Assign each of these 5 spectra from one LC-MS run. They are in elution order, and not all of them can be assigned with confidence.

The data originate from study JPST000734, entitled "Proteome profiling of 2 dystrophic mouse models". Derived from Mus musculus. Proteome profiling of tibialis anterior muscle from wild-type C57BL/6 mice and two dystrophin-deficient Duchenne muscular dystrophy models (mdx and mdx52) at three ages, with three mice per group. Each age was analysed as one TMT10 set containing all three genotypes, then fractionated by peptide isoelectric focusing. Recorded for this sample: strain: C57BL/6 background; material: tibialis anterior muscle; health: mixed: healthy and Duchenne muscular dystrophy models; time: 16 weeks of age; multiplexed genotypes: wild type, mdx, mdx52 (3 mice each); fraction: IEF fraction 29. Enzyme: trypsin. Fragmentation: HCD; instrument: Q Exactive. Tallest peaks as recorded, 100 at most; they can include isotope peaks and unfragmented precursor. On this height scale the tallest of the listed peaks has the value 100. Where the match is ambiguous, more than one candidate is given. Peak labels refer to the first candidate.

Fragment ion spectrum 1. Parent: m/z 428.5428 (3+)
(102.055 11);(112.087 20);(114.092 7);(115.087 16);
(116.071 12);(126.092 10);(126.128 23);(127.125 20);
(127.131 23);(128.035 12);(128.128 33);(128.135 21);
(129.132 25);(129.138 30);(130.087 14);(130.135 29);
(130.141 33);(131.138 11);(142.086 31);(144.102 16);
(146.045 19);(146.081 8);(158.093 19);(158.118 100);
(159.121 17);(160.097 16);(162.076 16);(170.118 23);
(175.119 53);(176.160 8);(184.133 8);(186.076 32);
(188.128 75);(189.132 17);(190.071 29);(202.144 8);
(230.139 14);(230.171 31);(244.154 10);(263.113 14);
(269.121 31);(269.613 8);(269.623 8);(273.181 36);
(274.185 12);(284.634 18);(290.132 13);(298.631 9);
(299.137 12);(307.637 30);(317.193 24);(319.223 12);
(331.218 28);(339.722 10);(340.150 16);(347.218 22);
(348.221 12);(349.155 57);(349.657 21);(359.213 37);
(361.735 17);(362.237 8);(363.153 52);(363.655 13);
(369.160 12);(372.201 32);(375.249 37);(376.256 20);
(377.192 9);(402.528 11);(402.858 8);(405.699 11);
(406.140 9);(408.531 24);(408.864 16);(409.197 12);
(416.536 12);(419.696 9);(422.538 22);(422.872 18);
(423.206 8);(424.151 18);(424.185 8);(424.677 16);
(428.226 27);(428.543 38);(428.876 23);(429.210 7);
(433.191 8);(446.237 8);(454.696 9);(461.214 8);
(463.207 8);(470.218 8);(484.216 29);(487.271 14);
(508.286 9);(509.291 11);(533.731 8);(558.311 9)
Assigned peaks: 175.119 = y(1) | 428.543 = precursor 3+ | 359.213 = b(1) | 128.128 = tag reporter | 130.141 = tag reporter | 230.171 = intact tag | 129.138 = tag reporter | 130.135 = tag reporter | 331.218 = a(1) | 428.226 = y(4)-H2O | 129.132 = tag reporter | 317.193 = y(3) | 126.128 = tag reporter | 428.876 = precursor 3+ isotope | 127.131 = tag reporter | 422.538 = precursor-H2O 3+ | 128.135 = tag reporter | 112.087 = immonium R-NH3 | 127.125 = tag reporter | 158.093 = y(1)-NH3 | 422.872 = precursor-H2O 3+ isotope | 487.271 = b(2) | 102.055 = immonium E | 131.138 = tag reporter | 558.311 = b(3) | 454.696 = y(8)-NH3 2+ | 446.237 = y(4) | 423.206 = precursor-H2O 3+ 2nd isotope | 463.207 = y(8) 2+ | 429.210 = precursor 3+ 2nd isotope
Putative peptide: (+229.16)-EQAELEAAR with a calcium ion in place of two protons (+37.947 Da) (unlocalised)
Conf.: 90%
From protein: Plectin (Plec, Q9QXS1)

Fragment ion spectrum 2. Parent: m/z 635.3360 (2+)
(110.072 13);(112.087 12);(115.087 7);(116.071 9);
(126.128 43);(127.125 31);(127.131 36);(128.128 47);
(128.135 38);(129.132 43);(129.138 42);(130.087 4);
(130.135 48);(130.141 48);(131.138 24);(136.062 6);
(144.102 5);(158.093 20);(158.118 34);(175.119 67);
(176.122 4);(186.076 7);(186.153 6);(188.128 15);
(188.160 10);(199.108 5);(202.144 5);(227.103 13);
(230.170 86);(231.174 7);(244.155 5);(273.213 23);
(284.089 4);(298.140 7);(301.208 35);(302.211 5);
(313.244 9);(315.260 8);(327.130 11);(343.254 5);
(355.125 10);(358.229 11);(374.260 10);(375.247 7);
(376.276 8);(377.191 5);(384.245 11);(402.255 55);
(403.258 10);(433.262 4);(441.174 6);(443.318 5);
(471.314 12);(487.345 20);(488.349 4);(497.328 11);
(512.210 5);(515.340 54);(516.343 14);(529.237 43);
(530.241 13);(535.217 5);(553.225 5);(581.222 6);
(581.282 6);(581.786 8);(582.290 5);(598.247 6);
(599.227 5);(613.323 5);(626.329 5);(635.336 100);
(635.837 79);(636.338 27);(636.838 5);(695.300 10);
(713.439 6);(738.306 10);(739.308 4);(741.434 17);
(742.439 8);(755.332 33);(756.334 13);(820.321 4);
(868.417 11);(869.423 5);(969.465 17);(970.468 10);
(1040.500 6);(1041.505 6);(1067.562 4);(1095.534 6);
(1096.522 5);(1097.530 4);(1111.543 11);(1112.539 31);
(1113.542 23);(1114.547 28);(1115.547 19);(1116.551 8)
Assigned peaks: 635.336 = precursor 2+ | 230.170 = intact tag | 635.837 = precursor 2+ isotope | 175.119 = y(1) | 402.255 = b(2) | 515.340 = b(3) | 130.135 = tag reporter | 130.141 = tag reporter | 128.128 = tag reporter | 529.237 = y(5) | 129.132 = tag reporter | 126.128 = tag reporter | 129.138 = tag reporter | 128.135 = tag reporter | 127.131 = tag reporter | 301.208 = b(1) | 755.332 = y(7) | 127.125 = tag reporter | 636.338 = precursor 2+ 2nd isotope | 131.138 = tag reporter | 273.213 = a(1) | 158.093 = y(1)-NH3 | 487.345 = a(3) | 741.434 = b(5) | 969.465 = y(9) | 516.343 = b(3) isotope | 530.241 = y(5) isotope | 756.334 = y(7) isotope | 227.103 = int. PE | 112.087 = immonium R-NH3 | 497.328 = b(3)-H2O | 384.245 = b(2)-H2O | 868.417 = y(8) | 738.306 = y(7)-NH3 | 374.260 = a(2) | 355.125 = int. EAD(-18.01)G | 403.258 = b(2) isotope | 970.468 = y(9) isotope | 742.439 = b(5) isotope | 231.174 = intact tag isotope | 298.140 = int. PEA | 713.439 = a(5) | 441.174 = y(4)-NH3 | 581.222 = int. PEAD(-18.01)GE | 636.838 = precursor 2+ 3rd isotope | 302.211 = b(1) isotope | 199.108 = int. PE-CO | 626.329 = precursor-H2O 2+ | 869.423 = y(8) isotope | 512.210 = y(5)-NH3 | 488.349 = a(3) isotope | 176.122 = y(1) isotope | 739.308 = y(7)-NH3 isotope | 284.089 = int. D(-18.01)GE
Putative peptide: (+229.16)-ATLPEAD(-18.01)GER
Conf.: 80%
Alternatives: (+229.16)-ATLPEADGE(-18.01)R (prob. 10%)
From protein: Alpha-actinin-2 (Actn2, Q9JI91)

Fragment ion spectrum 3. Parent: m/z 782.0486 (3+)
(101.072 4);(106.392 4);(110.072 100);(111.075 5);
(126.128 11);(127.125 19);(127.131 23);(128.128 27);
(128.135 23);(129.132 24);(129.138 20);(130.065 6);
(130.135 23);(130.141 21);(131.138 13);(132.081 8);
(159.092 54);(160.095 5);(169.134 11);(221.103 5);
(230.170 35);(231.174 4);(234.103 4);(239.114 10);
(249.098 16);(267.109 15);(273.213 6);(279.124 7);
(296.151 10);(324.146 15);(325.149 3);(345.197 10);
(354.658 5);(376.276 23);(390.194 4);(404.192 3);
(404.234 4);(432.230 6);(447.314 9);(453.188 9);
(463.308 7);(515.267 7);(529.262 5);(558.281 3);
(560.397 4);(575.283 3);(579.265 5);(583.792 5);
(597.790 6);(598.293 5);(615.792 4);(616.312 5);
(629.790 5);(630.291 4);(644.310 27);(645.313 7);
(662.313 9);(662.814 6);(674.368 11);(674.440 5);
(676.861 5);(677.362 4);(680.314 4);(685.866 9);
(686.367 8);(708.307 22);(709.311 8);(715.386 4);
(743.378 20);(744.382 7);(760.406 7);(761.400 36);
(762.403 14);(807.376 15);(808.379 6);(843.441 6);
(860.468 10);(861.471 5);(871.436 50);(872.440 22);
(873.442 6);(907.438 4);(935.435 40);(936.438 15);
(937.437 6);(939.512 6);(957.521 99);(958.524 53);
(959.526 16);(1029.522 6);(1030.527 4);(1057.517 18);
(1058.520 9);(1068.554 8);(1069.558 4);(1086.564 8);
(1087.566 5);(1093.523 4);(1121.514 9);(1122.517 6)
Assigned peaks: 110.072 = immonium H | 957.521 = y(8) | 159.092 = immonium W | 958.524 = y(8) isotope | 871.436 = b(6)-CH4SO | 935.435 = b(6) | 761.400 = y(6) | 230.170 = intact tag | 128.128 = tag reporter | 644.310 = b(4)-CH4SO | 129.132 = tag reporter | 376.276 = y(1) | 130.135 = tag reporter | 128.135 = tag reporter | 127.131 = tag reporter | 708.307 = b(4) | 872.440 = b(6)-CH4SO isotope | 130.141 = tag reporter | 129.138 = tag reporter | 743.378 = b(5)-CH4SO | 127.125 = tag reporter | 1057.517 = b(7)-CH4SO | 249.098 = int. HE-H2O | 959.526 = y(8) 2nd isotope | 324.146 = int. WH | 936.438 = b(6) isotope | 807.376 = b(5) | 267.109 = int. HE | 762.403 = y(6) isotope | 131.138 = tag reporter | 126.128 = tag reporter | 674.368 = y(5) | 239.114 = int. HE-CO | 296.151 = int. WH-CO | 860.468 = y(7) | 345.197 = b(1) | 1121.514 = b(7) | 1058.520 = b(7)-CH4SO isotope | 453.188 = int. WHE | 1086.564 = y(9) | 1068.554 = y(9)-H2O | 709.311 = b(4) isotope | 463.308 = y(2) | 645.313 = b(4)-CH4SO isotope | 744.382 = b(5)-CH4SO isotope | 515.267 = b(3)-CH4SO | 1122.517 = b(7) isotope | 808.379 = b(5) isotope | 937.437 = b(6) 2nd isotope | 873.442 = b(6)-CH4SO 2nd isotope | 432.230 = b(2) | 939.512 = y(8)-H2O | 843.441 = y(7)-NH3 | 160.095 = immonium W isotope | 579.265 = b(3) | 629.790 = b(8) 2+ | 861.471 = y(7) isotope | 1087.566 = y(9) isotope | 111.075 = immonium H isotope | 1069.558 = y(9)-H2O isotope | 1093.523 = a(7) | 630.291 = b(8) 2+ isotope | 231.174 = intact tag isotope | 404.234 = a(2) | 101.072 = immonium Q | 680.314 = a(4) | 907.438 = a(6) | 325.149 = int. WH isotope
Putative peptide: (+229.16)-DSM(+15.99)EVQWHEPVSD(-18.01)GGSK(+229.16)
Conf.: 85%
Bonds covered: 14 of 16
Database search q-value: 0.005
From protein: Titin (Ttn, A2ASS6)

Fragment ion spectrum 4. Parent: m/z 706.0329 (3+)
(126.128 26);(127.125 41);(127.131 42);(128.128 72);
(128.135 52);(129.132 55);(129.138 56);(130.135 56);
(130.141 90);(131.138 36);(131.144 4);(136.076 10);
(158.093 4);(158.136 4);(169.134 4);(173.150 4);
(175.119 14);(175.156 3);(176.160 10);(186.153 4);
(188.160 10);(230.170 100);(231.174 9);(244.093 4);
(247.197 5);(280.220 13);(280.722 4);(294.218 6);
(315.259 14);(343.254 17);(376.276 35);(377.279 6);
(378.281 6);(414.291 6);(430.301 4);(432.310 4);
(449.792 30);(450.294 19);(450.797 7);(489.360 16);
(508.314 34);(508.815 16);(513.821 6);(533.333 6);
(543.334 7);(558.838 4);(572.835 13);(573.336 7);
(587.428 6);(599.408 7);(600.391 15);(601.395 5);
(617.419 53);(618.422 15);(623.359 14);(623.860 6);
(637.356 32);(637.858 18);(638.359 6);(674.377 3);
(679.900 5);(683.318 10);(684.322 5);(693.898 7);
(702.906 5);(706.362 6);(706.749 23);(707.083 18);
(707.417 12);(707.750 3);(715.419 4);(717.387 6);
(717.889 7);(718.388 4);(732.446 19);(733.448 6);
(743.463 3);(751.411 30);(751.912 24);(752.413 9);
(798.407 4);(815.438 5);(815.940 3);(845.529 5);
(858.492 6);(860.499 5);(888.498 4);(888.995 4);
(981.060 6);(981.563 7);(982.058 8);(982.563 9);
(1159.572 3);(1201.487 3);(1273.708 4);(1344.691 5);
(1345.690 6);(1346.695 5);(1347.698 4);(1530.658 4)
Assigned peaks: -
Putative peptide: not identified

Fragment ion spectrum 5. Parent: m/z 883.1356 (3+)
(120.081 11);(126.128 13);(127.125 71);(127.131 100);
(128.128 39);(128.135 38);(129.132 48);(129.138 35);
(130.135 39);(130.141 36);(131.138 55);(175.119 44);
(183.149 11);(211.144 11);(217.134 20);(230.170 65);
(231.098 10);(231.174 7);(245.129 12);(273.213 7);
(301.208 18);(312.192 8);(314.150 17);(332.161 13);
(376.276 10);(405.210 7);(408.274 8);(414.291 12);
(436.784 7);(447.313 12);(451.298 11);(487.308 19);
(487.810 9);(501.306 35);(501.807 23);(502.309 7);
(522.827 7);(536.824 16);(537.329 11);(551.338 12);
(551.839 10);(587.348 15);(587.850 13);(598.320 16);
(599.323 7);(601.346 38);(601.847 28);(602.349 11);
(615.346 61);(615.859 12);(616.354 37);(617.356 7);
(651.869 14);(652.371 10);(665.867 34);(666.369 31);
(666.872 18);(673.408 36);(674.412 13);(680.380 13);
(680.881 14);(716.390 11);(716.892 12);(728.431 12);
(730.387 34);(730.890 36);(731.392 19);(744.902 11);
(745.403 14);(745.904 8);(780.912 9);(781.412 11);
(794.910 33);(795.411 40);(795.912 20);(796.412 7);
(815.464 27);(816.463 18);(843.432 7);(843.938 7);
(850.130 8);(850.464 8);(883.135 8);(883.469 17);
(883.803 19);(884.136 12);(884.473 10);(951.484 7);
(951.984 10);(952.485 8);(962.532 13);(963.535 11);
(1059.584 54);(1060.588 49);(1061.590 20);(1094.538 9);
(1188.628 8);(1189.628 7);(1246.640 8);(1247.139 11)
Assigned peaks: 127.131 = tag reporter | 127.125 = tag reporter | 230.170 = intact tag | 615.346 = y(5) | 131.138 = tag reporter | 1059.584 = y(9) | 1060.588 = y(9) isotope | 129.132 = tag reporter | 175.119 = y(1) | 795.411 = b(9) 2+ isotope | 128.128 = tag reporter | 130.135 = tag reporter | 601.346 = b(6) 2+ | 128.135 = tag reporter | 616.354 = y(5) isotope | 730.890 = b(8) 2+ isotope | 130.141 = tag reporter | 129.138 = tag reporter | 501.306 = b(4) 2+ | 730.387 = b(8) 2+ | 665.867 = b(7) 2+ | 794.910 = b(9) 2+ | 666.369 = b(7) 2+ isotope | 601.847 = b(6) 2+ isotope | 815.464 = y(7) | 501.807 = b(4) 2+ isotope | 217.134 = int. PF-CO | 795.912 = b(9) 2+ 2nd isotope | 1061.590 = y(9) 2nd isotope | 883.803 = precursor 3+ 2nd isotope | 731.392 = b(8) 2+ 2nd isotope | 816.463 = y(7) isotope | 666.872 = b(7) 2+ 2nd isotope | 883.469 = precursor 3+ isotope | 314.150 = int. PFS-H2O | 536.824 = b(5) 2+ | 598.320 = y(5)-NH3 | 962.532 = y(8) | 332.161 = int. PFS | 126.128 = tag reporter | 884.136 = precursor 3+ 3rd isotope | 245.129 = int. PF | 728.431 = y(6) | 537.329 = b(5) 2+ isotope | 211.144 = int. LP | 963.535 = y(8) isotope | 183.149 = int. LP-CO | 120.081 = immonium F | 602.349 = b(6) 2+ 2nd isotope | 951.984 = b(12)-H2O 2+ isotope | 231.098 = int. TE | 883.135 = precursor 3+ | 408.274 = b(2) 2+ | 952.485 = b(12)-H2O 2+ 2nd isotope | 1188.628 = y(10) | 312.192 = int. PLT | 1189.628 = y(10) isotope | 617.356 = y(5) 2nd isotope | 843.432 = b(10) 2+ | 951.484 = b(12)-H2O 2+ | 843.938 = b(10) 2+ isotope | 405.210 = y(3) | 502.309 = b(4) 2+ 2nd isotope | 796.412 = b(9) 2+ 3rd isotope | 436.784 = b(3) 2+ | 599.323 = y(5)-NH3 isotope | 231.174 = intact tag isotope
Putative peptide: (+229.16)-K(+100.02)K(+229.16)GEAEEEEPFSLPLTER
Conf.: 85%
Bonds covered: 14 of 17
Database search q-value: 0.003
From protein: Titin (Ttn, A2ASS6)